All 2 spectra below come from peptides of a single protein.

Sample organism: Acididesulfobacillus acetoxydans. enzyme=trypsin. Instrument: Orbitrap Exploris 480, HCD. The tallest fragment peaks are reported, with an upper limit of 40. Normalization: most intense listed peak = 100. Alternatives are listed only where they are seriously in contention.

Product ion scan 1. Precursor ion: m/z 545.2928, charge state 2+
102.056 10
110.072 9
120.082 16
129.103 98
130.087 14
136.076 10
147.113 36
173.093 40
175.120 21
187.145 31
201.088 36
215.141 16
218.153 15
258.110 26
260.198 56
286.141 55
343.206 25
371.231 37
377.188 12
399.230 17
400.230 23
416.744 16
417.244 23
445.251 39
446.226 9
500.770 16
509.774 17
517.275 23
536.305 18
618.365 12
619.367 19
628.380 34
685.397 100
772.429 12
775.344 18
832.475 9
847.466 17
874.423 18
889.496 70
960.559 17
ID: AEGFGPEVKR (99%)
Explained peaks:
685.397: y6
889.496: y8
173.093: a2
445.251: y8++
201.088: b2
628.380: y5
258.110: b3
343.206: y6++
175.120: y1
509.774: y9++
120.082: Imm-F
500.770: y9-H2O++
416.744: y7++
102.056: Imm-E
832.475: y7

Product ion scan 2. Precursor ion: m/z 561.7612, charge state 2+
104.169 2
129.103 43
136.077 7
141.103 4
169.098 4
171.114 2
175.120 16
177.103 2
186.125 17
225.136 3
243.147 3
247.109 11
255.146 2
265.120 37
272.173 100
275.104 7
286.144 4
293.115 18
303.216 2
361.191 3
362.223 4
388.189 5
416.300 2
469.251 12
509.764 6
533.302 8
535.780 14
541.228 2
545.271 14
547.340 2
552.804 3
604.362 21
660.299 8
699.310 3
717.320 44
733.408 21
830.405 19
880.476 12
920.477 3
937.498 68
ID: EYLGDGTDPR (99%)
Explained peaks:
272.173: y2
717.320: y7
265.120: a2
830.405: y8
293.115: b2
175.120: y1
545.271: y5
660.299: y6
275.104: b2-H2O
136.077: Imm-Y
388.189: b3-H2O
286.144: int LGD
699.310: y7-H2O
255.146: y2-NH3
171.114: int LG
Likely interfering peptide: GKGFEGMIKR (2+, m/z 561.81): b2 186.125, b3 243.147, y2 303.216, y3 416.300, y4 547.340, y5 604.362, y6 733.408, y7 880.476, y8 937.498

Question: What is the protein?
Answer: Glutamyl-tRNA(Gln) amidotransferase subunit A (gatA, A0A8S0Y3T6).

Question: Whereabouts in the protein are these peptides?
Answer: EYLGDGTDPR (266-275), AEGFGPEVKR (348-357).

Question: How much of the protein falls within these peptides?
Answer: 4%, that is 20 of 496 residues.